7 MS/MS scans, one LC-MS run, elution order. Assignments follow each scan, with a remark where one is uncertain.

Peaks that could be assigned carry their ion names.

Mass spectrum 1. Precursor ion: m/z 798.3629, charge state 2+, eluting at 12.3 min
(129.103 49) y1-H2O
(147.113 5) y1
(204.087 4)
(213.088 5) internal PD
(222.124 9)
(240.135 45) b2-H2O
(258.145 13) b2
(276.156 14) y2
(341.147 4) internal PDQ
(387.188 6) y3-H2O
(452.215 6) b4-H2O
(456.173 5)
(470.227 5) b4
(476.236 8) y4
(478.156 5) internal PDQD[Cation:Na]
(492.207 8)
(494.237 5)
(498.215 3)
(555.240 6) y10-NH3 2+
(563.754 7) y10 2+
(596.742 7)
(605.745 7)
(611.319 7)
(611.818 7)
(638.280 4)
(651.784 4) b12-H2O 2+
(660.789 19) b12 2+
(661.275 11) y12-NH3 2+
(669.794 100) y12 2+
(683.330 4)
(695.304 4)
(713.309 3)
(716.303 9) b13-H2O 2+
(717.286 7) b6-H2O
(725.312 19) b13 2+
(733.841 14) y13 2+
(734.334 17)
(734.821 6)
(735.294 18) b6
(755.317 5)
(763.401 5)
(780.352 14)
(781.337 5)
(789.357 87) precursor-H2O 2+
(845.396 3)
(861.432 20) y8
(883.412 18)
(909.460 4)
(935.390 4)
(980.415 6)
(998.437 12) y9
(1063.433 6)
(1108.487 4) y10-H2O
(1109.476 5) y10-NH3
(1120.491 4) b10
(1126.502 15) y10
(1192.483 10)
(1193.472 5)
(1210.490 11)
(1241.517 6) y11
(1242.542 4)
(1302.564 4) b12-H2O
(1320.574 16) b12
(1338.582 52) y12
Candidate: EKPDQDAEGKAEEK and a sodium ion in place of a proton (+21.982 Da), position not fixed by the fragments
Match probability: 90%
Could also be: -
Precursor neutral mass: 1594.711 Da

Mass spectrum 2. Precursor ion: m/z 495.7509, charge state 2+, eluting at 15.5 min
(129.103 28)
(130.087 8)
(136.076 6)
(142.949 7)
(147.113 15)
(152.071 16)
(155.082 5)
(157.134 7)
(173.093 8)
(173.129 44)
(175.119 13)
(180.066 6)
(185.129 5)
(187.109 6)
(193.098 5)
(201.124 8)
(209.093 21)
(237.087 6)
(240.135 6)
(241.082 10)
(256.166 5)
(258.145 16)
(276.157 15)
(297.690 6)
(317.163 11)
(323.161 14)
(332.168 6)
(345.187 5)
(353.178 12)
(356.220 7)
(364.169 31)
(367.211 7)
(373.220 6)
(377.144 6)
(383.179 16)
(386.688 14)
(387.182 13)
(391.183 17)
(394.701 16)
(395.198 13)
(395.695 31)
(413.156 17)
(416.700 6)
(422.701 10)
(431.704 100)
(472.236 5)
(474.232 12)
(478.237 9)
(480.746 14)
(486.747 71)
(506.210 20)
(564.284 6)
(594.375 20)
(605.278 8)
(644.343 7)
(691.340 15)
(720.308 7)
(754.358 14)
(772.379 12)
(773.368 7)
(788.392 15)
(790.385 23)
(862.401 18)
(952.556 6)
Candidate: not identified
Precursor neutral mass: 989.487 Da

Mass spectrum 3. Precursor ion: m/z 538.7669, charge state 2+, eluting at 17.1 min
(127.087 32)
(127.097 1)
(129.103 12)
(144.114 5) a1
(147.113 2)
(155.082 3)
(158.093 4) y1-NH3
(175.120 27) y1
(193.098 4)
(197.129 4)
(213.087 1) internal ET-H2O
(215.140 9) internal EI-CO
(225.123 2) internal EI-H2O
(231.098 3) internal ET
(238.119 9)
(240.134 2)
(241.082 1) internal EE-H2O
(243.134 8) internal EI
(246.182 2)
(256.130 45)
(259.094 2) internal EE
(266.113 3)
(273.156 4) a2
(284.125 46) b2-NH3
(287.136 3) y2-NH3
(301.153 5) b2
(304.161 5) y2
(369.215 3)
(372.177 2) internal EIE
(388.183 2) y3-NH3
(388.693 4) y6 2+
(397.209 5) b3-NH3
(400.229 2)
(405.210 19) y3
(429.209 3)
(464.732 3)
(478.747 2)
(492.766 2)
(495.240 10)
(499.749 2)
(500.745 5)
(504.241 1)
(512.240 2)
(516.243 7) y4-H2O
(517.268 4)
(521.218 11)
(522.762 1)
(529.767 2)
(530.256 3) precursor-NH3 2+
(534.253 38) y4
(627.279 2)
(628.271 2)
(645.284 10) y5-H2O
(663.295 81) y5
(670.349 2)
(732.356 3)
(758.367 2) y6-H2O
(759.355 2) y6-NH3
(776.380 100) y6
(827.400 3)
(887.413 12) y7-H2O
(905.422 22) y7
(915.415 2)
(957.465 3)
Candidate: K[Carbamyl]EIEETER
Match probability: 80%
Could also be: [Carbamyl]-KEIEETER, probability 10%
Too few site-determining ions to place the modification firmly.
Precursor neutral mass: 1075.519 Da

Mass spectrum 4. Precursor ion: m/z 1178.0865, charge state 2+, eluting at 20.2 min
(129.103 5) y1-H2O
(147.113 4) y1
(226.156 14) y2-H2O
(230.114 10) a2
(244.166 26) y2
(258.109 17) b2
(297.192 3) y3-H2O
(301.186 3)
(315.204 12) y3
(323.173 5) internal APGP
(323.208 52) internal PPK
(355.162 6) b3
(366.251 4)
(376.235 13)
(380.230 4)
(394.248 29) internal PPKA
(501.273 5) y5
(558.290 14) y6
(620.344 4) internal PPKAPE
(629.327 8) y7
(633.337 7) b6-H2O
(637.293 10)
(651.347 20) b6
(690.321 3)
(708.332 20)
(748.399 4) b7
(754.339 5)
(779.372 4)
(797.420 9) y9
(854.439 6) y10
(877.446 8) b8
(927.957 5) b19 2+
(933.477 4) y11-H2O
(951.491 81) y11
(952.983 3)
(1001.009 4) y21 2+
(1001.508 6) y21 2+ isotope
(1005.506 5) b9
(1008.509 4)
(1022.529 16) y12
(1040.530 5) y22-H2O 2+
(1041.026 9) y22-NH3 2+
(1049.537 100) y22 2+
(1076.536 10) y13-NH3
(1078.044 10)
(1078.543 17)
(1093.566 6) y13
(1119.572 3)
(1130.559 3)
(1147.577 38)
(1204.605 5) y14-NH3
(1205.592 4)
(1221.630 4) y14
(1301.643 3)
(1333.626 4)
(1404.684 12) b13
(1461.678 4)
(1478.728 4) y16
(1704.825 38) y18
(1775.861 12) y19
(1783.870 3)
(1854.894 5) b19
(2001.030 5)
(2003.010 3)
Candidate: [Carbamidomethyl]-AEPPKAPEQEQAAPGPAAGGEAPK
Match probability: 60%
Could also be: AE[Carbamidomethyl]PPKAPEQEQAAPGPAAGGEAPK, probability 10%
Too few site-determining ions to place the modification firmly.
Precursor neutral mass: 2354.158 Da

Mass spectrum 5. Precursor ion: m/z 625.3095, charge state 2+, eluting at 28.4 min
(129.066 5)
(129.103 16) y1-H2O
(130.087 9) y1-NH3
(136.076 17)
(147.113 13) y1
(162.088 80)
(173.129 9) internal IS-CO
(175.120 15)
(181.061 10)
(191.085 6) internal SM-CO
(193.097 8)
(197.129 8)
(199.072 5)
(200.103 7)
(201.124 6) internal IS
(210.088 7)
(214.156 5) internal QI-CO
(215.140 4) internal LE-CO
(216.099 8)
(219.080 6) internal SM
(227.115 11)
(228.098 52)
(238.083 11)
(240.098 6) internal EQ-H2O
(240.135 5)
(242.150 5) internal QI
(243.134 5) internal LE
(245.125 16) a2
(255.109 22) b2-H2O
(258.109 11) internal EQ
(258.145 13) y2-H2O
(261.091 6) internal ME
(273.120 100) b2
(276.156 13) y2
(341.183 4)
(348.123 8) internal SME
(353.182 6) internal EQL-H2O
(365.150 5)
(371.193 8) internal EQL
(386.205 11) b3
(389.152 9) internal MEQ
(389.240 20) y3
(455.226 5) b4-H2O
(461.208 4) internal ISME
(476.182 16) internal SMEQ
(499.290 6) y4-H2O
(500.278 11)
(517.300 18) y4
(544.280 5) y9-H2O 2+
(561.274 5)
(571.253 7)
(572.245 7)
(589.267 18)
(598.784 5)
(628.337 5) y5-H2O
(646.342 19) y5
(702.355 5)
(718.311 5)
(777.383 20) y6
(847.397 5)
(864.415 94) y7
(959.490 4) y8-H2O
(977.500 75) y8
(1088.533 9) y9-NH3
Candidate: [Carbamidomethyl]-SQISMEQLEK
Match probability: 75%
Could also be: -
Precursor neutral mass: 1248.604 Da

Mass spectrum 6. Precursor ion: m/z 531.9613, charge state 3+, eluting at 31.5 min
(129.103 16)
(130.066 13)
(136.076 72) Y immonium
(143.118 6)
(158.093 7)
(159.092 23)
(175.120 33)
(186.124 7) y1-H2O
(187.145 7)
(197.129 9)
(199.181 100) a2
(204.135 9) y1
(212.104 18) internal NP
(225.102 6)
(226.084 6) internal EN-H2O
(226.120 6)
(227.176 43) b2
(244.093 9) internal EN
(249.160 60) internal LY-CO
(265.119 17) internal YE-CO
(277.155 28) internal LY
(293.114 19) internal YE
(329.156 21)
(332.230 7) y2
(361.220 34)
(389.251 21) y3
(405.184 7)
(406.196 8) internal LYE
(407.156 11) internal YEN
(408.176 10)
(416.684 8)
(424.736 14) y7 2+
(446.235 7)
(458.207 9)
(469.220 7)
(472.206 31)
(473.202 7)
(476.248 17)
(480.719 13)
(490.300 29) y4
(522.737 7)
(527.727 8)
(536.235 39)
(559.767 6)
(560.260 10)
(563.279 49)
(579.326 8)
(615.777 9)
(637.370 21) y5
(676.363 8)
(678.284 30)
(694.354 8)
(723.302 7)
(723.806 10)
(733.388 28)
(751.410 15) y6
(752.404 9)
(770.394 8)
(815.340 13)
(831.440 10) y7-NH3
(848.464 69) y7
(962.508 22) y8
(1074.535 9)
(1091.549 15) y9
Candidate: IILYENPNFTGKK[Carbamidomethyl]
Match probability: 55%
Could also be: IILYENPNFTGK[Carbamidomethyl]K, probability 20%
Too few site-determining ions to place the modification firmly.
Precursor neutral mass: 1592.862 Da

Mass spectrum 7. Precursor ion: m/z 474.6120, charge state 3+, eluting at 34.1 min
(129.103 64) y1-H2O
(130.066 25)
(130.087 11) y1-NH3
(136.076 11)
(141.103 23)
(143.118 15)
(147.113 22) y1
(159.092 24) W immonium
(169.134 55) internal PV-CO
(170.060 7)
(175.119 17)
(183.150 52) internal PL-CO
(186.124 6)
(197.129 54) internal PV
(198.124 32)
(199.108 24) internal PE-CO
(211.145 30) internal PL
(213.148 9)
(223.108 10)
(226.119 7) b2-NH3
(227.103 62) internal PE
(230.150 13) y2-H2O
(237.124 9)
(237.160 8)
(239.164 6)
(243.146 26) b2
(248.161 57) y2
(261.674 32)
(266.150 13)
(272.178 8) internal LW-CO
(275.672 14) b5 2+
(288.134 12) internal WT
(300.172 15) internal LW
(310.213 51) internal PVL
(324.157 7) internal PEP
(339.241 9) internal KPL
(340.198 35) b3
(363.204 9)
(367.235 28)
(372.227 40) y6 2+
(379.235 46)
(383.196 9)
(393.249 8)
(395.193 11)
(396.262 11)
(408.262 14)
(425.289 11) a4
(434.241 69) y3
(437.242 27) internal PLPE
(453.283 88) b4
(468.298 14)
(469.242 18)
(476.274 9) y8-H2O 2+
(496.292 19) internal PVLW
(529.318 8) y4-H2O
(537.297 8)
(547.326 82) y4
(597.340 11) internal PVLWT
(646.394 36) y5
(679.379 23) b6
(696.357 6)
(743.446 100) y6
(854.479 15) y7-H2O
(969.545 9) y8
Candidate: [Carbamidomethyl]-GKPLPEPVLWTK
Match probability: 70%
Could also be: -
Precursor neutral mass: 1420.814 Da

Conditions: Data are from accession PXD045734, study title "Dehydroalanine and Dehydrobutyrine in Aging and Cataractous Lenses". The sample analysed here came from Homo sapiens. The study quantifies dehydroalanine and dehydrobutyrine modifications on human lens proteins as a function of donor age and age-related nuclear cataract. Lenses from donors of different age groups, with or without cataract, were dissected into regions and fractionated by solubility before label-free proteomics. Digested with trypsin. Instrument = Q Exactive; fragmentation = HCD.